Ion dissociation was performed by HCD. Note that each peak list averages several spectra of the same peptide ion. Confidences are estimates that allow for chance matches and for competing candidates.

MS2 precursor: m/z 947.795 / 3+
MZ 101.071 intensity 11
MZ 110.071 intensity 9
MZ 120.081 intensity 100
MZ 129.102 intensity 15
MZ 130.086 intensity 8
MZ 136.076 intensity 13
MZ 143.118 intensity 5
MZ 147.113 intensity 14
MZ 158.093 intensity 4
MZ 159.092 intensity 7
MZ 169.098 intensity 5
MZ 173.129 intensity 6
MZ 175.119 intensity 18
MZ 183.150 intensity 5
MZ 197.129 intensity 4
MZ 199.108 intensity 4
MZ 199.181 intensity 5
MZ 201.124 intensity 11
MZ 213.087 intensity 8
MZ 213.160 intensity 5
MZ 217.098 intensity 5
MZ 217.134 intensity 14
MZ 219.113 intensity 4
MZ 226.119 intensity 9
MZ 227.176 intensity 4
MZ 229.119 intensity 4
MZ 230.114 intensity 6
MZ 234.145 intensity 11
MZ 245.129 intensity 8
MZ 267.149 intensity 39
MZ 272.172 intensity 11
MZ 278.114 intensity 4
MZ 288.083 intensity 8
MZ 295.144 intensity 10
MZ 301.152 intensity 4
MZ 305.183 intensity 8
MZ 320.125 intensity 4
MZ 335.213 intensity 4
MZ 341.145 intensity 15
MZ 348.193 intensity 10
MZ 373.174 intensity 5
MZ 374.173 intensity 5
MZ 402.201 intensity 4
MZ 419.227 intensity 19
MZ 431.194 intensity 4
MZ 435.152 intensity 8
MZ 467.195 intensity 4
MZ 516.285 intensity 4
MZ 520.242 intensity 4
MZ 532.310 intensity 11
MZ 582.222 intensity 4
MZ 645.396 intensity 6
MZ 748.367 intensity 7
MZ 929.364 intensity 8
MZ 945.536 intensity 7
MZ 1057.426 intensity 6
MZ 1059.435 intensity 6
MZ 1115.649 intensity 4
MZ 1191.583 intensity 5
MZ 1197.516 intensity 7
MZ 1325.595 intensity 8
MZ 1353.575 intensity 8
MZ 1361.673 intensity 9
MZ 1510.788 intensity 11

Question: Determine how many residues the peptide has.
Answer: It contains 27 residues.

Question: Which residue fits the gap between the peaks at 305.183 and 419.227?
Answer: Gap of 114.044 observed, consistent with residue mass 114.043 for asparagine (N).

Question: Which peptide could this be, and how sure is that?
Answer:
1. FFGDDLPDQPAQPFEGLGSGVIINASK + a sodium ion in place of a proton (+21.982 Da) (site open) - 99%

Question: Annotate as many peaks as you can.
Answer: 147.113 y1; 234.145 y2; 305.183 y3; 419.227 y4; 532.310 y5; 645.396 y6; 945.536 y10; 1115.649 y12; 295.144 b2; 467.195 b4; 582.222 b5; 929.364 b8; 1057.426 b9; 1353.575 b12; 129.102 y1-H2O; 130.086 y1-NH3; 402.201 y4-NH3; 267.149 a2; 1325.595 a12; 169.098 internal-PA; 199.181 internal-II-CO; 201.124 internal-DL-CO; 213.160 internal-VI; 217.134 internal-PF-CO; 226.119 internal-QP; 227.176 internal-II; 229.119 internal-DL; 245.129 internal-PF; 288.083 internal-GDD; 301.152 internal-GSGV; 320.125 internal-FGD; 374.173 internal-PFE; 431.194 internal-PFEG; 435.152 internal-FGDD; 101.071 Imm-Q; 120.081 Imm-F

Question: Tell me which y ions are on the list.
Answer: y1, y2, y3, y4, y5, y6, y10 and y12.

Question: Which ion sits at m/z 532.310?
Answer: The identity of the m/z 532.310 peak is y5: the last 5 residues (INASK), charge 1+.